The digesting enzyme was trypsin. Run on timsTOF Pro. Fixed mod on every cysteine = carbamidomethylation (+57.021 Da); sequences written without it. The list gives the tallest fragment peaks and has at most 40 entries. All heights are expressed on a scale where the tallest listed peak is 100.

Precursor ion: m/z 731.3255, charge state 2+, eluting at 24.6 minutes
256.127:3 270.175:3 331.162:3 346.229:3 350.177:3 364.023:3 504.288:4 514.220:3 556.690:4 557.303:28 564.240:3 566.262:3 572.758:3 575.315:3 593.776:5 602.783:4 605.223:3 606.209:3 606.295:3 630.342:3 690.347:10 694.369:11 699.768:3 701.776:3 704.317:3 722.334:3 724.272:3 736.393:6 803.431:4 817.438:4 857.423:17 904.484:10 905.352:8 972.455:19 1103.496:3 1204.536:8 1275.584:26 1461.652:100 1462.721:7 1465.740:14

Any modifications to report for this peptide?
No modifications to list.

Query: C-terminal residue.
That is arginine (R).

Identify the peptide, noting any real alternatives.
GEATMDYHPDGLR (prob. 99%)

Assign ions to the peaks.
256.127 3 unassigned
270.175 3 unassigned
331.162 3 unassigned
346.229 3 unassigned
350.177 3 unassigned
364.023 3 unassigned
504.288 4 unassigned
514.220 3 unassigned
556.690 4 unassigned
557.303 28 y5
564.240 3 unassigned
566.262 3 unassigned
572.758 3 unassigned
575.315 3 unassigned
593.776 5 y10-H2O 2+
602.783 4 y10 2+
605.223 3 b6
606.209 3 unassigned
606.295 3 unassigned
630.342 3 unassigned
690.347 10 unassigned
694.369 11 y6
699.768 3 unassigned
701.776 3 unassigned
704.317 3 unassigned
722.334 3 p-H2O 2+
724.272 3 unassigned
736.393 6 unassigned
803.431 4 unassigned
817.438 4 unassigned
857.423 17 y7
904.484 10 unassigned
905.352 8 b8
972.455 19 y8
1103.496 3 y9
1204.536 8 y10
1275.584 26 y11
1461.652 100 p
1462.721 7 unassigned
1465.740 14 unassigned

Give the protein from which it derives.
histidine kinase (CCNA_03272, A0A0H3CB79), residues 443 to 455.

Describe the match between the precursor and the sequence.
The deviation from the calculated m/z of 731.3250 is +0.7 ppm.

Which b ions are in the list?
b6 and b8.

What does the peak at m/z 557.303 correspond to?
m/z 557.303 corresponds to y5, i.e. the last 5 residues (PDGLR), charge 1+.